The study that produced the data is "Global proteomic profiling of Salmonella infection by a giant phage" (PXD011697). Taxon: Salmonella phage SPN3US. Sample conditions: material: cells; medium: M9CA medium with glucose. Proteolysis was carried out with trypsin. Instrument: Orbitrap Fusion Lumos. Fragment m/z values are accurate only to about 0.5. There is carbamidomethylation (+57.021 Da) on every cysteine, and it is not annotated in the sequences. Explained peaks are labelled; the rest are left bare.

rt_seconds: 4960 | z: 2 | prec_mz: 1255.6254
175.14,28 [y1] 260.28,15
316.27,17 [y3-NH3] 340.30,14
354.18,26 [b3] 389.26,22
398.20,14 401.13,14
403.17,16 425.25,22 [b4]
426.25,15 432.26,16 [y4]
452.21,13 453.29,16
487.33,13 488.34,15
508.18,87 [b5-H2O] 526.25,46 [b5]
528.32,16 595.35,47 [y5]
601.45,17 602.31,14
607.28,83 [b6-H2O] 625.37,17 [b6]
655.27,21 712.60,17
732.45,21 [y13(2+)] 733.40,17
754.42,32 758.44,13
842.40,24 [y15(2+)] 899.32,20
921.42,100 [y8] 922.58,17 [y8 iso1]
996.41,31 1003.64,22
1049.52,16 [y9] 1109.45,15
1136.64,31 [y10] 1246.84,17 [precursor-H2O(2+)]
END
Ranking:
* [Gln->pyro-Glu]-QLEATVSDYGLTLSKPNDYVTGR - confident
PTMs: cyclisation to pyroglutamate on the N-terminus | Formula: C110H172N28O39 | Explained intensity: 61% | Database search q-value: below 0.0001 | Protein match: Putative virion structural protein 2 (SPN3US_0048, G5DEE1) | Location: 387-409 | Residues the ladder does not order: Q1-E3, S7-D8, Y9-G10, L11-L13, P16-D18, V20-G22